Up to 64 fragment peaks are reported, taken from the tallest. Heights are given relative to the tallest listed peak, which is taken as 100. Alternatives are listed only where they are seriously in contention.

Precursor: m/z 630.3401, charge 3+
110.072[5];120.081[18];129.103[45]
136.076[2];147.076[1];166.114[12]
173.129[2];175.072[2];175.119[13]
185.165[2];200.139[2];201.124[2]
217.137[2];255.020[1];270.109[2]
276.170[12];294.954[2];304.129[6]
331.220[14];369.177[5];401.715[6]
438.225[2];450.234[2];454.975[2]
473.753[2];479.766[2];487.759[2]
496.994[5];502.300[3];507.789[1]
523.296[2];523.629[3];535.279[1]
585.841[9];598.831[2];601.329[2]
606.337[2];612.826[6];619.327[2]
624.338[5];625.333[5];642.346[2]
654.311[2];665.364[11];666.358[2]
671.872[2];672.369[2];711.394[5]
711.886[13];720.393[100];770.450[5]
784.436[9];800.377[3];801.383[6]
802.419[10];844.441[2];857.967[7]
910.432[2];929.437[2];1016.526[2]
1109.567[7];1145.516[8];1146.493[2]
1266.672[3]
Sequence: SSFKPGDVIHYVLDRR
Probability: 0.99
Lower-ranked matches: n/a
Modified residues: none; Elemental formula: C85H133N25O24; Theoretical neutral mass: 1887.9955 Da; Precursor mass error: +1.6 ppm; Backbone bonds with an ion: 9 of 15; Source protein: CMP-N-acetylneuraminate-poly-alpha-2,8-sialyltransferase (ST8SIA4, Q92187)
Fragment matches:
immonium H 110.072
immonium F 120.081
immonium Y 136.076
a2 147.076
y2 2+ 166.114
b2 175.072
y1 175.119
int(PGD) 270.109
int(FK) 276.170
b3-H2O 304.129
y2 331.220
int(PGDV) 369.177
b4 450.234
y7 2+ 479.766
y13 3+ 523.296
y13 3+ 13C 523.629
y9 2+ 585.841
y15 3+ 601.329
p-H2O 3+ 624.338
y11 2+ 671.872
y11 2+ 13C 672.369
y12-H2O 2+ 711.394
y12-NH3 2+ 711.886
y12 2+ 720.393
y13 2+ 784.436
b8-NH3 801.383
y14 2+ 857.967

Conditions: In terms of species, the sample is from Homo sapiens. Protease used: trypsin. Which fragmentation method? HCD.